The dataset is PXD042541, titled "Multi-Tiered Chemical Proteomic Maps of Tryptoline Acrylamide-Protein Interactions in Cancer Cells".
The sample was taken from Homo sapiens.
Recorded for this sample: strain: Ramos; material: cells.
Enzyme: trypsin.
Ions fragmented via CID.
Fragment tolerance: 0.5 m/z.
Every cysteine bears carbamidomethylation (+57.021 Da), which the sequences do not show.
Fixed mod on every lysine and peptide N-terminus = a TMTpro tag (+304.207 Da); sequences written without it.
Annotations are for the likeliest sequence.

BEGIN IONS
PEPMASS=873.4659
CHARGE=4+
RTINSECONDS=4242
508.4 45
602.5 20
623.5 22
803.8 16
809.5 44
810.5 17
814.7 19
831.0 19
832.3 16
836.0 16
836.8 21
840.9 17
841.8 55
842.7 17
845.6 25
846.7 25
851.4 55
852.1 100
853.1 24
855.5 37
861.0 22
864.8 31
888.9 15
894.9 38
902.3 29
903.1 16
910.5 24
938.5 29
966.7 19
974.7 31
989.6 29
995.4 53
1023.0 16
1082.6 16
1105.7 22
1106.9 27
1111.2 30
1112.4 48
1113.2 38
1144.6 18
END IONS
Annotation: none made
First choice: no reliable match
Measured neutral mass: 3489.834 Da